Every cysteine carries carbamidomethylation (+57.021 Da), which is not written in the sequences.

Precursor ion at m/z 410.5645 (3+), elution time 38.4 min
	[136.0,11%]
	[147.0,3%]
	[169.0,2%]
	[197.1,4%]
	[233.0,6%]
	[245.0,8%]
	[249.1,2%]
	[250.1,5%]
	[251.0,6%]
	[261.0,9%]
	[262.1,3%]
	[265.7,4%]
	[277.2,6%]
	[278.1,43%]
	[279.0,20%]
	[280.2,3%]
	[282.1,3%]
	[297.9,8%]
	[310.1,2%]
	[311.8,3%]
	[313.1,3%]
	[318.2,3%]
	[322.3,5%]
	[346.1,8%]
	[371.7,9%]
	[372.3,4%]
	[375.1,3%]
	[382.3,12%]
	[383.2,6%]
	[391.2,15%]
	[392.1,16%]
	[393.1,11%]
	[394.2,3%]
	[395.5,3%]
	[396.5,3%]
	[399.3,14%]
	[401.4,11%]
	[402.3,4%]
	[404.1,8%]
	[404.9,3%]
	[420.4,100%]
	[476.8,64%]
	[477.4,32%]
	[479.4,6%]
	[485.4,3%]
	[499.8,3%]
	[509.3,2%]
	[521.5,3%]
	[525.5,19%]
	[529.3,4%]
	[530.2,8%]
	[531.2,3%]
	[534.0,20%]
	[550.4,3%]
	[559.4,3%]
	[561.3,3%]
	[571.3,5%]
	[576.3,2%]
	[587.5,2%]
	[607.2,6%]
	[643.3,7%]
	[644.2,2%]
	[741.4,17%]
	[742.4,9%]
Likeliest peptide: YNIPVIHAFR (99%)
PTMs: none | Monoisotopic mass: 1228.6717 Da | Mass error: -0.0 ppm | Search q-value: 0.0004 | Measured neutral mass: 1228.672 Da | Termini: one end was not made by the enzyme
What each peak is:
	[136.0,11%] <immonium Y>
	[147.0,3%] <?>
	[169.0,2%] <?>
	[197.1,4%] <?>
	[233.0,6%] <?>
	[245.0,8%] <?>
	[249.1,2%] <?>
	[250.1,5%] <?>
	[251.0,6%] <?>
	[261.0,9%] <b2-NH3>
	[262.1,3%] <?>
	[265.7,4%] <?>
	[277.2,6%] <?>
	[278.1,43%] <b2>
	[279.0,20%] <?>
	[280.2,3%] <?>
	[282.1,3%] <?>
	[297.9,8%] <?>
	[310.1,2%] <?>
	[311.8,3%] <?>
	[313.1,3%] <?>
	[318.2,3%] <?>
	[322.3,5%] <?>
	[346.1,8%] <?>
	[371.7,9%] <y6(2+)>
	[372.3,4%] <?>
	[375.1,3%] <?>
	[382.3,12%] <?>
	[383.2,6%] <?>
	[391.2,15%] <b3>
	[392.1,16%] <?>
	[393.1,11%] <y3>
	[394.2,3%] <y3 iso1>
	[395.5,3%] <?>
	[396.5,3%] <?>
	[399.3,14%] <?>
	[401.4,11%] <?>
	[402.3,4%] <?>
	[404.1,8%] <?>
	[404.9,3%] <?>
	[420.4,100%] <y7(2+)>
	[476.8,64%] <y8(2+)>
	[477.4,32%] <?>
	[479.4,6%] <?>
	[485.4,3%] <?>
	[499.8,3%] <?>
	[509.3,2%] <?>
	[521.5,3%] <?>
	[525.5,19%] <?>
	[529.3,4%] <?>
	[530.2,8%] <y4>
	[531.2,3%] <y4 iso1>
	[534.0,20%] <y9(2+)>
	[550.4,3%] <?>
	[559.4,3%] <?>
	[561.3,3%] <?>
	[571.3,5%] <?>
	[576.3,2%] <?>
	[587.5,2%] <?>
	[607.2,6%] <?>
	[643.3,7%] <y5>
	[644.2,2%] <y5 iso1>
	[741.4,17%] <?>
	[742.4,9%] <?>

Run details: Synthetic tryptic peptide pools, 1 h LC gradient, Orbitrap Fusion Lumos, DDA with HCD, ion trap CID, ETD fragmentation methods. Conditions of this sample: run type: standard; material: synthetic tryptic peptide pool. Spectra were acquired by CID fragmentation. Fragment masses are of low resolution, good to about 0.5 m/z. These are synthetic peptides, not a digest.